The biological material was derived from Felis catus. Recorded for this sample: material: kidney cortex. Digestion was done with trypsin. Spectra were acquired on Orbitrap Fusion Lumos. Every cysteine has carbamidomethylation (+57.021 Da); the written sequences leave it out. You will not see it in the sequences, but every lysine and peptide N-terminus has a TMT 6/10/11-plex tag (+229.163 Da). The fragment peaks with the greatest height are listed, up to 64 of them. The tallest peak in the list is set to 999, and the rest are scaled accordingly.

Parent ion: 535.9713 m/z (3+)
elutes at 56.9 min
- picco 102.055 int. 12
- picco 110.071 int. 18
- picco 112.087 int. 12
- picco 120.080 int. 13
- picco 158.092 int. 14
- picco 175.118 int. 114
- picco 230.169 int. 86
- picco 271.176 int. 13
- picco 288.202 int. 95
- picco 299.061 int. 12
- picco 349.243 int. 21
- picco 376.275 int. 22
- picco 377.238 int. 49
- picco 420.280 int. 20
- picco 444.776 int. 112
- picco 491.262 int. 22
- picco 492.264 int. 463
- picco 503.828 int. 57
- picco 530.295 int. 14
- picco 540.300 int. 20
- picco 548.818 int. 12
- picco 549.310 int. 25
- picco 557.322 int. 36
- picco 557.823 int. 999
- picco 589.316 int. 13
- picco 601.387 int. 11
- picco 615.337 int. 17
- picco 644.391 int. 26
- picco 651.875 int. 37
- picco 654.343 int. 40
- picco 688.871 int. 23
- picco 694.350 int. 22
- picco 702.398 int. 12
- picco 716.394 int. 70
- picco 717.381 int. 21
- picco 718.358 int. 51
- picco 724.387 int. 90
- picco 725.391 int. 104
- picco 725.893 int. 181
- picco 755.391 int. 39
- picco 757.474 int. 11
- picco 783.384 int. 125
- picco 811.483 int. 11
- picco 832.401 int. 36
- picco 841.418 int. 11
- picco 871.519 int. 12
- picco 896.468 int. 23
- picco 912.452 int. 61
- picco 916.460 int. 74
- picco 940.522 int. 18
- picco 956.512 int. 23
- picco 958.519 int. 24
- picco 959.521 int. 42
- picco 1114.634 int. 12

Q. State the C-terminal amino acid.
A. Arginine, i.e. R.

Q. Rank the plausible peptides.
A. FDPENIKER
P(correct): 99%
Runners-up: -

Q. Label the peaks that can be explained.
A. 102.06 Imm-E, 112.09 Imm-R-NH3, 120.08 Imm-F, 158.09 y1-NH3, 175.12 y1, 230.17 whole tag, 349.24 a1, 377.24 b1, 444.78 y5^2+, 492.26 b2, 530.30 precursor-NH3^3+, 548.82 y7-H2O^2+, 549.31 y7-NH3^2+, 557.82 y7^2+, 589.32 b3, 615.34 y8^2+, 644.39 y3-NH3, 651.88 b7^2+, 716.39 b8^2+, 718.36 b4, 757.47 y4-NH3, 811.48 int(PENIK), 832.40 b5, 871.52 y5-NH3, 940.52 int(PENIKE), 1114.63 y7

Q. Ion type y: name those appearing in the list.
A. y1, y5, y7 and y8.